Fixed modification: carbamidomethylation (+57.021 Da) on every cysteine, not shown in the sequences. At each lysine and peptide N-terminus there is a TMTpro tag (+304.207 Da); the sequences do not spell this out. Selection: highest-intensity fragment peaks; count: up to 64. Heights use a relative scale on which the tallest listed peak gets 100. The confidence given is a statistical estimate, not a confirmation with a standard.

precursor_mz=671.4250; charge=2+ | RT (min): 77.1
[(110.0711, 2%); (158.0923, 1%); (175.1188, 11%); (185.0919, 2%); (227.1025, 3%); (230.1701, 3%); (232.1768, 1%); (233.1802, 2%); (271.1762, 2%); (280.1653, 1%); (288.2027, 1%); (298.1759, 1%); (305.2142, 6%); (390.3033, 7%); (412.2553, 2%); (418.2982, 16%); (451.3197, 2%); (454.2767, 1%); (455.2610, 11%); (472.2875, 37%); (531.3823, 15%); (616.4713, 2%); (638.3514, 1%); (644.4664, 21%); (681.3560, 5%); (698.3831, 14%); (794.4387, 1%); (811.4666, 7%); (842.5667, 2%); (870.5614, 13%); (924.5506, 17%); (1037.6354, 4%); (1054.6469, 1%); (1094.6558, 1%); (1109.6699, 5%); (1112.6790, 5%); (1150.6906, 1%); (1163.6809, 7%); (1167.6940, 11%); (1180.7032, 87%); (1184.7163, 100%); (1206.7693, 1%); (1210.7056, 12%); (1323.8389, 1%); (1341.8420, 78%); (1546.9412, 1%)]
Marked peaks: 175.1188 (y(1)), 288.2027 (y(2)), 472.2875 (y(4)), 698.3831 (y(6)), 811.4666 (y(7)), 924.5506 (y(8)), 418.2982 (b(1)), 531.3823 (b(2)), 644.4664 (b(3)), 870.5614 (b(5)), 1054.6469 (b(7)), 158.0923 (y(1)-17), 271.1762 (y(2)-17), 454.2767 (y(4)-18), 455.2610 (y(4)-17), 681.3560 (y(6)-17), 794.4387 (y(7)-17), 390.3033 (a(1)), 616.4713 (a(3)), 842.5667 (a(5)), 1341.8420 (precursor), 280.1653 (int. PSI-18), 298.1759 (int. PSI), 305.2142 (tag ion)
Proposed sequence: ILLPEPSIR
P(correct): 99%
Mods: only the fixed ones | Theoretical neutral mass: 1340.8352 Da | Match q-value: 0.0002 | From protein: Beta-adrenergic receptor kinase 1 (Grk2, P26817) | Position in protein: 32-40 | Taxon: Rattus norvegicus | Neutral mass: 1340.835 Da

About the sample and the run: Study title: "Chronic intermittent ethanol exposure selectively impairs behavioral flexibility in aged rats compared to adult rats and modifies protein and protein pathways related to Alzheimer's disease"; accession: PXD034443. Sampled organism(s): Rattus norvegicus. Proteolysis: trypsin. The instrument used was Q Exactive HF.